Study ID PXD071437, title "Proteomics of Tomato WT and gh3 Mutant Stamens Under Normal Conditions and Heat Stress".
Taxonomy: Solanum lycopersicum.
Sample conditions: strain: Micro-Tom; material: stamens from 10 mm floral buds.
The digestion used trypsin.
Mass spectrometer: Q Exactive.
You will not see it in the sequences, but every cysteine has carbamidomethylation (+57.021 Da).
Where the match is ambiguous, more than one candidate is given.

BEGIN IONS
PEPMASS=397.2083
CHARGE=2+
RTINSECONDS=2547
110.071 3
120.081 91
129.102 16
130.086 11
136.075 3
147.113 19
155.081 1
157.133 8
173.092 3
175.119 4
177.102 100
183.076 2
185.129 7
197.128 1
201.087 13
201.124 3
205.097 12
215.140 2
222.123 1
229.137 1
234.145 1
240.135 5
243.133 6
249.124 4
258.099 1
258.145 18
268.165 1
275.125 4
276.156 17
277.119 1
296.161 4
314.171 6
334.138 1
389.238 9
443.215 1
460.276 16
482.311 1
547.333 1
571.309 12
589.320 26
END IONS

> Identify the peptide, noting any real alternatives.
GFEALEK, 0.98

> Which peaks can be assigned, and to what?
a2 = 177.102, imm. F = 120.081, y5 = 589.320, y1 = 147.113, y2-H2O = 258.145, y2 = 276.156, y1-H2O = 129.102, y4 = 460.276, internal EA = 201.087, b2 = 205.097, y5-H2O = 571.309, y1-NH3 = 130.086, y3 = 389.238, internal AL-CO = 157.133, internal AL = 185.129, internal EAL = 314.171, internal LE = 243.133, internal EAL-H2O = 296.161, internal FE-CO = 249.124, internal EA-CO = 173.092, internal LE-CO = 215.140, internal EA-H2O = 183.076, b3 = 334.138, internal EALE = 443.215, internal FE = 277.119